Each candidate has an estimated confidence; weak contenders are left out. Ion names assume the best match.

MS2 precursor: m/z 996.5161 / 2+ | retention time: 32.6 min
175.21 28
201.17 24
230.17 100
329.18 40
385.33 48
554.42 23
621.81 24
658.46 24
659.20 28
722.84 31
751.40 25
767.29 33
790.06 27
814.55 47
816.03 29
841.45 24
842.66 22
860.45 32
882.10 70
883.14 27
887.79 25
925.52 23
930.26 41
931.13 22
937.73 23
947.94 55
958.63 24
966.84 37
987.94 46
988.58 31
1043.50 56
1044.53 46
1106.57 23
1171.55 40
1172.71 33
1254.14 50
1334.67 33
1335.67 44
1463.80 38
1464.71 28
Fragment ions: 175.21: y1 +R; 385.33: y3 +PI; 814.55: y8; 1043.50: y10 +ND; 1171.55: y11 +K; 1334.67: y12 +Y; 1463.80: y13 +E; 882.10: y16^2+ +VTV; 230.17: b2 +TQ; 329.18: b3 +V; 658.46: b6 +TVE; 987.94: p-H2O^2+; 1044.53: y10 M+1; 1172.71: y11 M+1; 1464.71: y13 M+1
Candidate peptides:
1. TQVTVEYKNDGGAMIPIR [secure]
PTMs: none; Calculated mass: 1991.0146 Da; Intensity explained: 48%; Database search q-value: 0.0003; Protein: S-adenosylmethionine synthase 3 (METK3, Q9SJL8); Organism: Arabidopsis thaliana; Neutral mass: 1991.018 Da; Order not shown by the fragments: T1-Q2, T4-V5, N9-D10, G11-I15, P16-I17

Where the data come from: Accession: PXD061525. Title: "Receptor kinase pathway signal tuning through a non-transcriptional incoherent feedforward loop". The analysed material came from Arabidopsis thaliana. Protease used: trypsin. The peptides were measured on Orbitrap Fusion. Fragments were measured at unit resolution, so match them within 0.5 m/z.